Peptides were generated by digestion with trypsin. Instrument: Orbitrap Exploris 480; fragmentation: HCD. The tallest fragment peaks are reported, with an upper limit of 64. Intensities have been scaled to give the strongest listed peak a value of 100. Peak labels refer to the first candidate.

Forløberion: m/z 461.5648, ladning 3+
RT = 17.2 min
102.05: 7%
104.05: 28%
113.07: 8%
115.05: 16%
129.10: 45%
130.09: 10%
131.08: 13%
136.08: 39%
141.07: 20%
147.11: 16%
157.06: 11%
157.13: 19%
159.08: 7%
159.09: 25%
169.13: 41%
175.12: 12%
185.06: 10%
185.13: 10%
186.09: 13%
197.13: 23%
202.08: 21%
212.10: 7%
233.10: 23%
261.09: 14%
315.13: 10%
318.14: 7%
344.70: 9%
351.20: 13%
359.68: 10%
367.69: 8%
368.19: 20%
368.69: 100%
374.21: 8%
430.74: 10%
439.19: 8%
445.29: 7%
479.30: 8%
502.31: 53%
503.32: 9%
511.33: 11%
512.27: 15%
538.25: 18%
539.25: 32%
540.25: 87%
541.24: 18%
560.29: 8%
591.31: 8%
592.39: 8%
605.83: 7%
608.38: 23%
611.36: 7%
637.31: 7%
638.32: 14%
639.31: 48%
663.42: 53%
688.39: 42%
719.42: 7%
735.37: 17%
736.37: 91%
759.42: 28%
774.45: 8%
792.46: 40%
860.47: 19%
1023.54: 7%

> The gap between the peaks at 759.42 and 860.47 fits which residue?
Subtraction gives 101.05, which matches the residue mass of threonine (T) (101.05).

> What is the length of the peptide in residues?
13 residues in total.

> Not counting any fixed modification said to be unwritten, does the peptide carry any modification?
No modifications to list.

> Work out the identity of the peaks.
502.31 -> y5, 129.10 -> y1-H2O, 688.39 -> y6, 136.08 -> imm Y, 759.42 -> y7, 159.09 -> imm W, 202.08 -> b2, 860.47 -> y8, 147.11 -> y1, 512.27 -> y9^2+, 185.06 -> b2-NH3, 130.09 -> y1-NH3, 430.74 -> y8^2+, 344.70 -> y6^2+, 591.31 -> y11^2+, 445.29 -> y4, 1023.54 -> y9

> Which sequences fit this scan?
#1 SNSAYTAWGAARK: 0.99
Apparently also in the isolation window: MEALKGFK (2+, m/z 462.25): 261.09 -> b2, 351.20 -> y3, 479.30 -> y4, 663.42 -> y6, 792.46 -> y7